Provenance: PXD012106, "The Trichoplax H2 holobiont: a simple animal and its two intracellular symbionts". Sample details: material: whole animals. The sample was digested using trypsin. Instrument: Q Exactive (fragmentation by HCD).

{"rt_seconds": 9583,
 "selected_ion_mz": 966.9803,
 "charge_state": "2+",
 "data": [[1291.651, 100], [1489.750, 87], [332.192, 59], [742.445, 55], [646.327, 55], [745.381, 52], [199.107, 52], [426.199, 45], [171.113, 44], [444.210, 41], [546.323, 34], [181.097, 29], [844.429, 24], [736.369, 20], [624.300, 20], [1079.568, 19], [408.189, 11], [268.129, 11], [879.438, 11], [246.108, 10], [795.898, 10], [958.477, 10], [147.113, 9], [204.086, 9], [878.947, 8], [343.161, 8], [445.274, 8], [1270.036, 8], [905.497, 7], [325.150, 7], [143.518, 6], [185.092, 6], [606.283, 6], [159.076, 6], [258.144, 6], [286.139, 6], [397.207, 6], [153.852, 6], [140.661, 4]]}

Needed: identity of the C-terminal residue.
The residue is lysine (K).

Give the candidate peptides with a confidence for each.
#1 TGSPTPTPDSSYPVTIGQK	99%

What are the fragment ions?
1291.651: y12
1489.750: y14
332.192: y3
742.445: y7
646.327: y12²⁺
745.381: y14²⁺
199.107: internal PT
426.199: b5-H2O
171.113: internal IG
444.210: b5
546.323: y5
181.097: internal PT-H2O
844.429: y16²⁺
736.369: y14-H2O²⁺
624.300: b7-H2O
1079.568: y10
268.129: internal SPT-H2O
879.438: y17-NH3²⁺
246.108: b3
795.898: y15²⁺
958.477: precursor-NH3²⁺
147.113: y1
878.947: y17-H2O²⁺
343.161: b4
445.274: y4
905.497: y8
325.150: b4-H2O
185.092: internal SP
159.076: b2
258.144: y2-NH3
286.139: internal SPT
397.207: internal PTPT

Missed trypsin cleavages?
No missed cleavages.

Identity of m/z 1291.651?
Ion: y12. m/z: 1291.651. Corresponds to the last 12 residues (PDSSYPVTIGQK), charge 1+.